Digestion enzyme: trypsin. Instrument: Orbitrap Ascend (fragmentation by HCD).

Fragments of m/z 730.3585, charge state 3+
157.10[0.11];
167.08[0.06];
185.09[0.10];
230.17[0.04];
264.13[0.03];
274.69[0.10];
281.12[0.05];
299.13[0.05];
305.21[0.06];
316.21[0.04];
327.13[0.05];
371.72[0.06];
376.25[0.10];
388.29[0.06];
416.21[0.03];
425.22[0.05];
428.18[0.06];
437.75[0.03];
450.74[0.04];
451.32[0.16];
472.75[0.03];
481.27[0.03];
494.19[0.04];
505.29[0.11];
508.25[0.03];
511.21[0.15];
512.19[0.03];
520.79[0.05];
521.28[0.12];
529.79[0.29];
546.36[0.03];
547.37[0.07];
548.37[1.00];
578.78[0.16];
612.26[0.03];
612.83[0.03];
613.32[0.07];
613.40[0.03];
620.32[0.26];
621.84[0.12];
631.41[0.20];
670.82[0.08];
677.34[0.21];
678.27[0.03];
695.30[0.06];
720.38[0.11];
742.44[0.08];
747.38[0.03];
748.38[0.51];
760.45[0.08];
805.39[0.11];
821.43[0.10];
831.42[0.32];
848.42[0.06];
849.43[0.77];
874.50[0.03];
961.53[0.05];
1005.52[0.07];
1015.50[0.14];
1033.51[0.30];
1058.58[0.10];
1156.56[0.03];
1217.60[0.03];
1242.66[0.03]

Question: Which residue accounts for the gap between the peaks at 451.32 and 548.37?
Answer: gap=97.05; residue=proline (P); residue mass=97.05

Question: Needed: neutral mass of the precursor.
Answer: From (m/z − 1.00728) × 3 we get 2188.054 Da.

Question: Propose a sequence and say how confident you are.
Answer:
  [TMTpro]-AEDGATPSPSNET[Phospho]PK[TMTpro] (confident, 99%)

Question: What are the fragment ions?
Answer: 548.37 (y_2) | 849.43 (b_6) | 748.38 (b_5) | 831.42 (b_6-H2O) | 1033.51 (b_8) | 529.79 (y_7-H3PO4^2+) | 620.32 (b_3) | 677.34 (b_4) | 631.41 (y_3-H3PO4) | 451.32 (y_1) | 578.78 (y_7^2+) | 1015.50 (b_8-H2O) | 621.84 (y_9-H3PO4^2+) | 720.38 (a_5) | 157.10 (PS-CO internal) | 505.29 (b_2) | 376.25 (b_1) | 821.43 (a_6) | 185.09 (PS internal) | 1058.58 (y_7-H3PO4) | 274.69 (y_2^2+) | 670.82 (y_9^2+) | 760.45 (y_4-H3PO4) | 1005.52 (a_8) | 428.18 (PSNE internal) | 167.08 (PS-H2O internal) | 305.21 (whole tag) | 299.13 (PSN internal) | 961.53 (y_6-H3PO4) | 281.12 (PSN-H2O internal) | 316.21 (y_3-H3PO4^2+) | 1242.66 (y_9-H3PO4) | 1156.56 (y_7) | 481.27 (y_6-H3PO4^2+) | 874.50 (y_5-H3PO4) | 612.26 (PSPSNE internal) | 437.75 (y_5-H3PO4^2+) | 1217.60 (b_10)

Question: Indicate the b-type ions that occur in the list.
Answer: b1, b2, b3, b4, b5, b6, b8 and b10.

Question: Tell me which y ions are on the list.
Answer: y1, y2, y7 and y9.